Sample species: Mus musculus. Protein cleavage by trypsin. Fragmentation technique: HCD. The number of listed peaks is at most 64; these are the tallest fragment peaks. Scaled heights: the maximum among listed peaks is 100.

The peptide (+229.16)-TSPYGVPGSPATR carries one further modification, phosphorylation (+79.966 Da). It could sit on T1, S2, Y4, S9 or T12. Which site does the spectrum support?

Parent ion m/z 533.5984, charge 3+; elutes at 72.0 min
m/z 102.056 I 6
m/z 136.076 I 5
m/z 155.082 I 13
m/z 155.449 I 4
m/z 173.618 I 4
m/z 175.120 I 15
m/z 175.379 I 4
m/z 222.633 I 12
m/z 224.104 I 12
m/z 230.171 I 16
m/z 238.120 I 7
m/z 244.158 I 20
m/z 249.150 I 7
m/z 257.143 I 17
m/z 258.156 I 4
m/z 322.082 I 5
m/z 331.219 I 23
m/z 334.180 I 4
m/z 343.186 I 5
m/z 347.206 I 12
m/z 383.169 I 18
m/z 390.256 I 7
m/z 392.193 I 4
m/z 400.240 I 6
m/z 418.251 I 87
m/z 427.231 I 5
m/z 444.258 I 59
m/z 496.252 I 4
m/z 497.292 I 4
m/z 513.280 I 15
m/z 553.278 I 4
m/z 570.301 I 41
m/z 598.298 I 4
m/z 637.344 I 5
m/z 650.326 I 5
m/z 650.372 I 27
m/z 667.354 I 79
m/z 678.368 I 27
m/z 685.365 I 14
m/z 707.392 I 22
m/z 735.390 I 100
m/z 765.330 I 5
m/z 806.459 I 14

Position of the modification: S9. Written out: (+229.16)-TSPYGVPGS(+79.97)PATR. The fragment evidence, y4 2+ at 222.633, y3 at 347.206 and y4 at 444.258, agrees with S9 but not with T12. With the modification on S9 there is a fit to y7 2+ at 383.169, b4 at 678.368 and b5 at 735.390; with it on Y4 there is not. S9 accounts for b2 at 418.251, b4 at 678.368 and b5 at 735.390, which S2 cannot do.

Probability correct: 99%
Ion assignments:
| m/z | ion |
|---|---|
| 735.390 | b5 |
| 418.251 | b2 |
| 667.354 | y7-H3PO4 |
| 444.258 | y4 |
| 570.301 | y6-H3PO4 |
| 650.372 | a4 |
| 678.368 | b4 |
| 331.219 | b1 |
| 707.392 | a5 |
| 383.169 | y7 2+ |
| 257.143 | y5-H3PO4 2+ |
| 230.171 | cleaved tag |
| 513.280 | y5-H3PO4 |
| 175.120 | y1 |
| 155.082 | int PG |
| 347.206 | y3 |
| 222.633 | y4 2+ |
| 390.256 | a2 |
| 400.240 | b2-H2O |
| 765.330 | y7 |
| 322.082 | int PGS(+79.97) |
| 427.231 | y4-NH3 |
| 136.076 | Imm-Y |
| 258.156 | y2-H2O |
| 497.292 | b3-H2O |
| 334.180 | y7-H3PO4 2+ |